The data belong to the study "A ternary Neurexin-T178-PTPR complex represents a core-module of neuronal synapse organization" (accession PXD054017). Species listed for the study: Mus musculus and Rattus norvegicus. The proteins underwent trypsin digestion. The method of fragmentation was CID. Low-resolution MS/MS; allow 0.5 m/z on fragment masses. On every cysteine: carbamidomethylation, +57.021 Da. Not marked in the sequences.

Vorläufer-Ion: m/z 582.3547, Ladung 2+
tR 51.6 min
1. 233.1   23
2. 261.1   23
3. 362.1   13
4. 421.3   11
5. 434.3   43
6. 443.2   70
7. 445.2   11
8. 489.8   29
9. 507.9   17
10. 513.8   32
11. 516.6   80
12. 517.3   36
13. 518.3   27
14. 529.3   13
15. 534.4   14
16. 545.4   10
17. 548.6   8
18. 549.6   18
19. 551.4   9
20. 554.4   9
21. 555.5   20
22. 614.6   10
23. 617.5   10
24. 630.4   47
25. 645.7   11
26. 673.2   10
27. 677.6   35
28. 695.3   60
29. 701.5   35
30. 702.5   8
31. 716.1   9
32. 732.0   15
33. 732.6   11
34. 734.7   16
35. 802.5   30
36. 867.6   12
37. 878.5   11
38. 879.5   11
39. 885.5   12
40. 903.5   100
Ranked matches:
1) IFTTATVVLAK: 0.99
Calculated mass: 1162.6962 Da | Explained intensity: 34% | Cleavages seen: 5 of 10 | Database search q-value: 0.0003 | Source protein: Ras-specific guanine nucleotide-releasing factor 2 (Rasgrf2, P70392) | Organism: Mus musculus | Observed mass: 1162.695 Da | Stretches of unproven order: I1-F2, V7-K11
Peak annotations: 233.1 (a2) | 261.1 (b2) | 362.1 (b3) | 445.2 (b4-H2O) | 529.3 (y5) | 534.4 (b5) | 630.4 (y6) | 701.5 (y7) | 702.5 (y7 iso1) | 802.5 (y8) | 885.5 (y9-H2O) | 903.5 (y9)